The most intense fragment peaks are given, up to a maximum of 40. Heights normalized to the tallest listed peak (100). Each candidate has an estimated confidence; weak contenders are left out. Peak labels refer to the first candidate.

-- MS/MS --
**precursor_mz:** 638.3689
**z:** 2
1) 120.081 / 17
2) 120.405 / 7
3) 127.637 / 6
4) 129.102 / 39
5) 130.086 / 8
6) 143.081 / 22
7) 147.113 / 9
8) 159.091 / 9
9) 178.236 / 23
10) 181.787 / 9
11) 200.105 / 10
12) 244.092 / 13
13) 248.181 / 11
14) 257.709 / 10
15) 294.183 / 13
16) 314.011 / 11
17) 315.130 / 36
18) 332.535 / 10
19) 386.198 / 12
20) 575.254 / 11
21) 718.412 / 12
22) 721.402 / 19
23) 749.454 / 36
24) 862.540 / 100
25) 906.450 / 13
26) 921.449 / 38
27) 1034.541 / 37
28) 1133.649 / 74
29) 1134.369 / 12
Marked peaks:
m/z 147.113: y1 +K
m/z 294.183: y2 +F
m/z 749.454: y6
m/z 862.540: y7 +L
m/z 1133.649: y10 +GDV
m/z 143.081: b2 +AA
m/z 200.105: b3 +G
m/z 315.130: b4 +D
m/z 129.102: y1-H2O
m/z 130.086: y1-NH3
m/z 244.092: int(AGD)
m/z 120.081: immonium F
Best candidate: AAGDVLQTLLFK
Confidence in the match: high
PTMs: none; Chemical formula: C59H98N14O17; Calculated monoisotopic mass: 1274.7234 Da; Mass error: -0.1 ppm; Share of listed intensity explained: 60%; Cleavages seen: 7 of 11; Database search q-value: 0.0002; From protein: WD repeat-containing protein CG11141 (LOC113505396, A0A7E5WSS4); Protein's organism: Trichoplusia ni; Neutral mass: 1274.723 Da

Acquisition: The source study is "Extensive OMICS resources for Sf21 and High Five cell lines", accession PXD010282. Organisms in this study: Spodoptera frugiperda and Trichoplusia ni. Conditions of this sample: strain: High Five; material: cells; extract: tryptic peptides, high pH reversed-phase prefractionated; method: MaxQuant Andromeda peak list, HCD FTMS. enzyme=trypsin. These are deconvoluted peaks, so an ion of higher charge, the precursor included, can appear at its 1+ m/z.